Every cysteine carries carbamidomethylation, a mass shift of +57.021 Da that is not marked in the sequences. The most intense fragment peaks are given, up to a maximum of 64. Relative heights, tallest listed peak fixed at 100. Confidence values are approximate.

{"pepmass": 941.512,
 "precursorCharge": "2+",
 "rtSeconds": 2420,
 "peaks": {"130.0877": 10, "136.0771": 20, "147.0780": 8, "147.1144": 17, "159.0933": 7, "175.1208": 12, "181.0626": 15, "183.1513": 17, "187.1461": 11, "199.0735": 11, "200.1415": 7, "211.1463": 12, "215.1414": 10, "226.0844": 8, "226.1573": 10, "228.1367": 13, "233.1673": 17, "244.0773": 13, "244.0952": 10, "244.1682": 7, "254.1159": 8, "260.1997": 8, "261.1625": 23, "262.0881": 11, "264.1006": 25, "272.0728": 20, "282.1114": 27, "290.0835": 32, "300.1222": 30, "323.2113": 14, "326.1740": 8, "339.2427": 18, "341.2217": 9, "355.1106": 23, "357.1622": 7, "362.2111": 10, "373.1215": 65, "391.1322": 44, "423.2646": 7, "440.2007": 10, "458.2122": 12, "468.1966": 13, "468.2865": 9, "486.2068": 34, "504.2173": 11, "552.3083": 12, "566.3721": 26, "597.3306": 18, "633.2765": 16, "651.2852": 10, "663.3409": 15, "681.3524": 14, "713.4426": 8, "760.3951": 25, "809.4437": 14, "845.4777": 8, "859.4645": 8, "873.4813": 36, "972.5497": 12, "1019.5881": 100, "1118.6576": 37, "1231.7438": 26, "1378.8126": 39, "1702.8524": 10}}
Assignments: 130.0877 is y1-17, 136.0771 is imm. Y, 147.1144 is y1, 183.1513 is internal PI-28, 187.1461 is internal TI-28, 211.1463 is internal PI, 215.1414 is internal TI, 233.1673 is internal IF-28, 260.1997 is y2, 261.1625 is internal IF, 262.0881 is a2, 272.0728 is b2-18, 290.0835 is b2, 339.2427 is internal PIK, 362.2111 is internal TIF, 373.1215 is b3-18, 391.1322 is b3, 423.2646 is y3, 468.2865 is internal PIKE, 486.2068 is b4-18, 504.2173 is b4, 552.3083 is y4, 597.3306 is internal PIKEE, 633.2765 is b5-18, 651.2852 is b5, 663.3409 is y5-18, 681.3524 is y5, 760.3951 is internal PIKEEY, 809.4437 is y6, 1019.5881 is y8, 1118.6576 is y9, 1231.7438 is y10, 1378.8126 is y11
Possible identities: {"ECTIFIVPIKEEYLK": "90%"}
Formula: C88H140N18O25S; Monoisotopic mass: 1880.9958 Da; Share of listed intensity explained: 64%; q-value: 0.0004; Measured neutral mass: 1881.009 Da; Order not shown by the fragments: E1-C2, P8-I9

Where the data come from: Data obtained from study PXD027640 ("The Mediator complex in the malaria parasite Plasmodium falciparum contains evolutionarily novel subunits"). Sample source (organism): Plasmodium falciparum 3D7. Conditions of this sample: strain: 3D7; genotype: PfMed31 HA-tagged; treatment: bait: PfMed31-HA. Digestion of the proteins employed trypsin. Instrument = Q Exactive.